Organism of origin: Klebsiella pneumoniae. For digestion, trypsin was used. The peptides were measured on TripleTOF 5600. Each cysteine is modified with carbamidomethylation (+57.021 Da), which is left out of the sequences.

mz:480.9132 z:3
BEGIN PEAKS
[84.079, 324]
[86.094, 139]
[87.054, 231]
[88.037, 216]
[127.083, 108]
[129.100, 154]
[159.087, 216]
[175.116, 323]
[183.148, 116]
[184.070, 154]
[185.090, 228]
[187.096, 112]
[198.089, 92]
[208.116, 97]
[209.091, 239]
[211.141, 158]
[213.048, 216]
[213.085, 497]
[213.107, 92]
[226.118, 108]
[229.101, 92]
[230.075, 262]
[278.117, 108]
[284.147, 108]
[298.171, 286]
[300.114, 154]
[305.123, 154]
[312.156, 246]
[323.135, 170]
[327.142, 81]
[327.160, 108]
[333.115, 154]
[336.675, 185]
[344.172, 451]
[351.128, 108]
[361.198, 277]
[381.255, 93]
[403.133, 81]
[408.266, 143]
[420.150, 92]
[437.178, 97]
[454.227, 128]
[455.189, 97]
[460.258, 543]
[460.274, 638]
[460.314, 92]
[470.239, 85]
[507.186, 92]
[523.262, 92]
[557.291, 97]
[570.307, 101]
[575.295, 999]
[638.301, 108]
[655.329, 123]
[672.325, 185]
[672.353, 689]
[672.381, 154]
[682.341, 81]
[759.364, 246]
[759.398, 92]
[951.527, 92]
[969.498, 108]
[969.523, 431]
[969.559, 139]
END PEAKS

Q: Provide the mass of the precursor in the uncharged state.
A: (m/z − 1.00728) × 3 = 1439.718 Da.

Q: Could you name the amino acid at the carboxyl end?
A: R, arginine.

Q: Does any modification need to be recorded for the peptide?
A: Modifications to report: none.

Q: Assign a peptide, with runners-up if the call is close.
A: NDNKPLSPDVWR [99%]

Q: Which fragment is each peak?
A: imm K-NH3 = 84.079, imm L/I = 86.094, a1+ = 87.054, y1+ = 175.116, internal SP = 185.090, b2-NH3+ = 213.048, internal PD = 213.085, b2+ = 230.075, internal PDV = 312.156, y5++ = 336.675, y2-NH3+ = 344.172, y2+ = 361.198, b4-NH3+ = 455.189, y3+ = 460.274, y4-H2O+ = 557.291, y4+ = 575.295, y5-NH3+ = 655.329, y5+ = 672.353, b6+ = 682.341, y6+ = 759.364, y8+ = 969.523

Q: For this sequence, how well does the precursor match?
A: The m/z calculates to 480.9125, so the error is +1.4 ppm.

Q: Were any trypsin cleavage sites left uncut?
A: Missed cleavages: none.

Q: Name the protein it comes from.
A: Phosphoenolpyruvate carboxykinase (ATP) (pckA_2, A0A377W428), residues 92 to 103; it is shared, with other genes numbering 4.

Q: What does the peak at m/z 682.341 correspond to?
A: That's b6+ at m/z 682.341, in other words the first 6 residues (NDNKPL), charge 1+.